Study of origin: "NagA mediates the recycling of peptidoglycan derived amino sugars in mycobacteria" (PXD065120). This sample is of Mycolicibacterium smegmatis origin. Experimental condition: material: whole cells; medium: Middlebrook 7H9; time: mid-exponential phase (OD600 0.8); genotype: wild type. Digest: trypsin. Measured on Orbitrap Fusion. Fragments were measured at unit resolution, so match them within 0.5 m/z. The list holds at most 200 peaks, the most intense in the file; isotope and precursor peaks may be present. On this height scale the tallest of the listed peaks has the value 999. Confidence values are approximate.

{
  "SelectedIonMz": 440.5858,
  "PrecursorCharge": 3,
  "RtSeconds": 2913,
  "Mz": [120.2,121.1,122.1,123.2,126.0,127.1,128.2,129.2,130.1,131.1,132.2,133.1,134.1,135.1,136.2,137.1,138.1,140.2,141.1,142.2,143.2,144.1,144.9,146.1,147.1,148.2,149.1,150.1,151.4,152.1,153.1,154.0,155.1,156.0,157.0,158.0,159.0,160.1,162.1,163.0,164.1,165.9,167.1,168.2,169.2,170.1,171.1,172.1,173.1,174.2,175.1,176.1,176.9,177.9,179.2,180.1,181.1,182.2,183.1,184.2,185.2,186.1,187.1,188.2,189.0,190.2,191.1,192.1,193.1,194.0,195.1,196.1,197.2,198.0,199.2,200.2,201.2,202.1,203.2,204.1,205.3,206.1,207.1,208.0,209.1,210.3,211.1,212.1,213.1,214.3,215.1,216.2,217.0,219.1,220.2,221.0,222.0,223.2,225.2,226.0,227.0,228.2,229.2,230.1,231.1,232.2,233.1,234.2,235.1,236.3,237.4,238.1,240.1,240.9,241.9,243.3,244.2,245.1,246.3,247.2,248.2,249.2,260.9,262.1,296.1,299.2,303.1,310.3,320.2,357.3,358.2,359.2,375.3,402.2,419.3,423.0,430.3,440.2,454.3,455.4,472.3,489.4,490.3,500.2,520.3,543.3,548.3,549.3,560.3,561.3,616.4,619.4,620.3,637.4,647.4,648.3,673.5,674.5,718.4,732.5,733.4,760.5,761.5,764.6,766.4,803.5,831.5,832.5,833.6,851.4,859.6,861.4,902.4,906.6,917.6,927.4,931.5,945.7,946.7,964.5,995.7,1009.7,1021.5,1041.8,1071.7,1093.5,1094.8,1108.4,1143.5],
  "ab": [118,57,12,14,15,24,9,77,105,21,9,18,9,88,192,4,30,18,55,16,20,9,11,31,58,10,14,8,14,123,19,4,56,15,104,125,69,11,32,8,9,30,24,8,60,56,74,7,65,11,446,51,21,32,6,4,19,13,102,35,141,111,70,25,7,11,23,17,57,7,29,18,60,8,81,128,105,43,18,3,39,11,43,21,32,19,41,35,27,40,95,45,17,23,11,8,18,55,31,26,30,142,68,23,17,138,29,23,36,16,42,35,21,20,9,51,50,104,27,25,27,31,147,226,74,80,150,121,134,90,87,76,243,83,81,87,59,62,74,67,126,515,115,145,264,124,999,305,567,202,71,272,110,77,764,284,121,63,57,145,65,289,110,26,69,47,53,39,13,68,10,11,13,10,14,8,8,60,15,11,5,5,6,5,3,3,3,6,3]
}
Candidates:
#1 YRVEVLANLSR | secure
Modified residues: none; Molecular formula: C58H98N18O17; Calculated mass: 1318.7357 Da; Precursor error: -0.1 ppm; Matched intensity: 49%; Taxon: Mycolicibacterium smegmatis; Observed mass: 1318.736 Da; Residues whose order the peaks leave open: Y1-R2
Fragment assignments:
- 136.2: immonium Y
- 175.1: y1
- 245.1: y2-NH3 or y4++
- 262.1: y2
- 303.1: b2-NH3
- 320.2: b2
- 357.3: y3-H2O
- 375.3: y3
- 402.2: b3-NH3
- 419.3: b3
- 472.3: y4-NH3
- 489.4: y4
- 490.3: y4 iso1
- 520.3: a4
- 543.3: y5-NH3
- 548.3: b4
- 549.3: b4 iso1
- 560.3: y5
- 561.3: y5 iso1
- 647.4: b5
- 648.3: b5 iso1
- 673.5: y6
- 674.5: y6 iso1
- 760.5: b6
- 761.5: b6 iso1
- 831.5: b7